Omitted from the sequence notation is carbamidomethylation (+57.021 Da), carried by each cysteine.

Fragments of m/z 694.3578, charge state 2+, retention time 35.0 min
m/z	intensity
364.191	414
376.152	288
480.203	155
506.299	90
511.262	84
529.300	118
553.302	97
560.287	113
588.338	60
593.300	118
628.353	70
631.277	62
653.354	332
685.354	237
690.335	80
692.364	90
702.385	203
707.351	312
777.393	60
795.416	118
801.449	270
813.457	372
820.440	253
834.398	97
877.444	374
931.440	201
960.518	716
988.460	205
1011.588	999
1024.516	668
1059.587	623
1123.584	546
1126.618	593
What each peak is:
| m/z | ion |
|---|---|
| 960.52 | y(9)-CH4SO |
| 1024.52 | y(9) |
| 1059.59 | y(10)-CH4SO |
| 1123.58 | y(10) |
| 364.19 | b(3) |
| 877.44 | y(8) |
| 685.35 | p-H2O^2+ |
| 480.20 | y(4) |
| 795.42 | b(7) |
| 593.30 | y(5) |
| 529.30 | y(5)-CH4SO |
| 692.36 | y(6) |
| 511.26 | b(4) |
| 777.39 | b(7)-H2O |
Interpretation: [Formyl]-HVVFGQVIEGM[Oxidation]K (85%); else anything else (15%)
Formula: C62H98N16O18S
Monoisotopic mass: 1386.6966 Da
Precursor mass error: +3.2 ppm
Bonds covered: 6 of 11

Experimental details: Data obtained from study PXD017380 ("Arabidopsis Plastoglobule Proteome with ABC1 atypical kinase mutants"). Organism: Arabidopsis thaliana. The study asks how loss of ABC1 atypical kinases changes the protein composition of chloroplast plastoglobules and thylakoids in Arabidopsis. Wild type and null mutants abc1k1, abc1k3 and abc1k6 were grown on soil, and plastoglobule and thylakoid proteins were separated on two gels (biological replicates). Each lane was cut into gel slices and analysed by label-free LC-MS/MS. Sample conditions: strain: Col-0; time: 2.5 weeks growth; medium: soil, 16 hour photoperiod. The proteins had been digested by trypsin. Mass spectrometer used: Q Exactive.